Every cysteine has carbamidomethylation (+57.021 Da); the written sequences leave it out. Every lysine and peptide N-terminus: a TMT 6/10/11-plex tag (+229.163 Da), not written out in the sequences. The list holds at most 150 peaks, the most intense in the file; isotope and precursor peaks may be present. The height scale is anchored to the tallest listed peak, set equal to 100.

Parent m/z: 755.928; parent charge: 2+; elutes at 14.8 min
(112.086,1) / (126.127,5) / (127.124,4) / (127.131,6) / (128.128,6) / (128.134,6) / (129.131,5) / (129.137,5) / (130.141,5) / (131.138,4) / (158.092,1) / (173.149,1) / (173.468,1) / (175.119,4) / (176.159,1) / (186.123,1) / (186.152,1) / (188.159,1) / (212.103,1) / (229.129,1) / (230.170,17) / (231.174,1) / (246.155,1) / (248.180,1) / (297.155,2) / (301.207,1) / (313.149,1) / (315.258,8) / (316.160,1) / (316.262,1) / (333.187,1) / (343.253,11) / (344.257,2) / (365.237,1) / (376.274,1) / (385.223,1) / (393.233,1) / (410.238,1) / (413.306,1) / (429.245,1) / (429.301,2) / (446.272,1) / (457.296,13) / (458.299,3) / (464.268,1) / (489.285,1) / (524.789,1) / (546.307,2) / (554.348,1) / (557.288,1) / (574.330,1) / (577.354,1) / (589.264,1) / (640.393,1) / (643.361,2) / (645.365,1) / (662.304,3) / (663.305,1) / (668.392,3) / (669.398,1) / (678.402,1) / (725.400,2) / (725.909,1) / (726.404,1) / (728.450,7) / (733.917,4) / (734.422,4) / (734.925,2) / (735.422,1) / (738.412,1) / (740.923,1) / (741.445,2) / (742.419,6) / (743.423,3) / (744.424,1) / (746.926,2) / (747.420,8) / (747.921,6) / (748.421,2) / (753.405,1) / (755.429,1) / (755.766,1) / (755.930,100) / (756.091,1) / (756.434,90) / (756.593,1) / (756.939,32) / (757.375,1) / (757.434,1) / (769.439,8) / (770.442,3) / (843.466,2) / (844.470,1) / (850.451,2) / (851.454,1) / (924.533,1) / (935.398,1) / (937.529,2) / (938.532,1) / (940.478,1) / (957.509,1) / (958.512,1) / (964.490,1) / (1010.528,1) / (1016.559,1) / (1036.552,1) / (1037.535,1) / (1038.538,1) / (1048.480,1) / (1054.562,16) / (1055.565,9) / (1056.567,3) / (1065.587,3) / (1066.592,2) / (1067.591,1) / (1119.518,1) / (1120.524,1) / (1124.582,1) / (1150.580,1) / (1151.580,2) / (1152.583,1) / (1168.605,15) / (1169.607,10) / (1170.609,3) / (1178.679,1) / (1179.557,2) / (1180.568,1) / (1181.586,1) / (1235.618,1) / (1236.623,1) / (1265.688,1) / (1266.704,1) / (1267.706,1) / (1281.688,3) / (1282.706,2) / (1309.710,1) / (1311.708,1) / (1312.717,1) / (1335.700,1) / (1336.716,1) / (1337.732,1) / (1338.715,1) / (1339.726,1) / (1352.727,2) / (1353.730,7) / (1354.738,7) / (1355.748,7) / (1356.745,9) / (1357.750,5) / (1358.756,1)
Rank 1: INPNTPAQISAR, 99%
Modified residues: only the fixed ones
Matched intensity: 81%
Backbone bonds with an ion: 11 of 11
Species: Chaetomium thermophilum
Observed mass: 1509.841 Da
Marked peaks: 112.086 = immonium R-NH3 | 126.127 = tag reporter | 127.124 = tag reporter | 127.131 = tag reporter | 128.128 = tag reporter | 128.134 = tag reporter | 129.131 = tag reporter | 129.137 = tag reporter | 130.141 = tag reporter | 131.138 = tag reporter | 158.092 = y_1-NH3 | 175.119 = y_1 | 212.103 = NP internal | 229.129 = y_2-NH3 | 230.170 = cleaved tag | 231.174 = cleaved tag+i | 246.155 = y_2 | 297.155 = PAQ internal | 313.149 = PNT internal | 315.258 = a_1 | 316.160 = y_3-NH3 | 316.262 = a_1+i | 333.187 = y_3 | 343.253 = b_1 | 344.257 = b_1+i | 410.238 = PAQI internal | 429.245 = y_4-NH3 | 429.301 = a_2 | 446.272 = y_4 | 457.296 = b_2 | 458.299 = b_2+i | 554.348 = b_3 | 574.330 = y_5 | 640.393 = a_4 | 645.365 = y_6 | 668.392 = b_4 | 669.398 = b_4+i | 741.445 = a_5 | 742.419 = y_7 | 743.423 = y_7+i | 744.424 = y_7+2i | 746.926 = p-H2O²⁺ | 747.420 = p-NH3²⁺ | 747.921 = p-NH3²⁺+i | 748.421 = p-NH3²⁺+2i | 755.930 = p²⁺ | 756.434 = p²⁺+i | 756.939 = p²⁺+2i | 757.434 = p²⁺+3i | 769.439 = b_5 | 770.442 = b_5+i | 843.466 = y_8 | 844.470 = y_8+i | 937.529 = b_7 | 938.532 = b_7+i | 940.478 = y_9-NH3 | 957.509 = y_9 | 958.512 = y_9+i | 1036.552 = y_10-H2O | 1037.535 = y_10-NH3 | 1038.538 = y_10-NH3+i | 1054.562 = y_10 | 1055.565 = y_10+i | 1056.567 = y_10+2i | 1065.587 = b_8 | 1066.592 = b_8+i | 1067.591 = b_8+2i | 1151.580 = y_11-NH3 | 1152.583 = y_11-NH3+i | 1168.605 = y_11 | 1169.607 = y_11+i | 1170.609 = y_11+2i | 1178.679 = b_9

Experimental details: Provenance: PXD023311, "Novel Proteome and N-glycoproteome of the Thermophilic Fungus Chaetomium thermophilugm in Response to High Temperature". The sample was sourced from Thermochaetoides thermophila. Proteolysis: trypsin. Acquired on Q Exactive Plus with HCD.